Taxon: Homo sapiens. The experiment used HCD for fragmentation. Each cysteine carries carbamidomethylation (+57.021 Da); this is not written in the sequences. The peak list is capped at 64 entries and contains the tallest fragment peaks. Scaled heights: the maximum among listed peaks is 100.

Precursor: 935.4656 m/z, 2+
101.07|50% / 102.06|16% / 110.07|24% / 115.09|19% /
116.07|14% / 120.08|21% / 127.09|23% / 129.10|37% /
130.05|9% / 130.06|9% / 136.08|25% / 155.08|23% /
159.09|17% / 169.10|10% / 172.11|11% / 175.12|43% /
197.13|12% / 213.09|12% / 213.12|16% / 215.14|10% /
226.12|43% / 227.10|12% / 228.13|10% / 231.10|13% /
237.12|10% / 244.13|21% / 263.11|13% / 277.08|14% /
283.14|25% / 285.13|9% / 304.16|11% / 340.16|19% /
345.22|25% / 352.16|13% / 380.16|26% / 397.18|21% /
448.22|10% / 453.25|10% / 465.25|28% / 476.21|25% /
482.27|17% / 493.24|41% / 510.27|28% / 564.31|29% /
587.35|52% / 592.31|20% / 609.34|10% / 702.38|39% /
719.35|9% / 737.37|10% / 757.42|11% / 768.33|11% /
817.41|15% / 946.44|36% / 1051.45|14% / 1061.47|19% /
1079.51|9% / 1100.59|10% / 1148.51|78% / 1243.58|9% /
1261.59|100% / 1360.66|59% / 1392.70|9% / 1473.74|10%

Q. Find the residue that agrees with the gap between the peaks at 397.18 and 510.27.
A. They sit 113.09 apart, and that matches leucine or isoleucine (L/I) (residue mass 113.08).

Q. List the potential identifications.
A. GPQNLVISDEDDLEAVR
Match confidence: firm, 99%

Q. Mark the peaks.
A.
* 175.12 = y1+
* 345.22 = y3+
* 587.35 = y5+
* 702.38 = y6+
* 817.41 = y7+
* 946.44 = y8+
* 1061.47 = y9+
* 1148.51 = y10+
* 1261.59 = y11+
* 1360.66 = y12+
* 1473.74 = y13+
* 737.37 = y13++
* 155.08 = b2+
* 283.14 = b3+
* 397.18 = b4+
* 510.27 = b5+
* 609.34 = b6+
* 1243.58 = y11-H2O+
* 380.16 = b4-NH3+
* 493.24 = b5-NH3+
* 592.31 = b6-NH3+
* 127.09 = a2+
* 482.27 = a5+
* 226.12 = internal PQ
* 228.13 = internal NL
* 340.16 = internal PQN
* 453.25 = internal PQNL
* 101.07 = imm Q
* 102.06 = imm E

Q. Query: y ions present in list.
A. y1, y3, y5, y6, y7, y8, y9, y10, y11, y12 and y13.

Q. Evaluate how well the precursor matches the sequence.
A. Compared with the calculated m/z (935.4631), the error amounts to +2.7 ppm.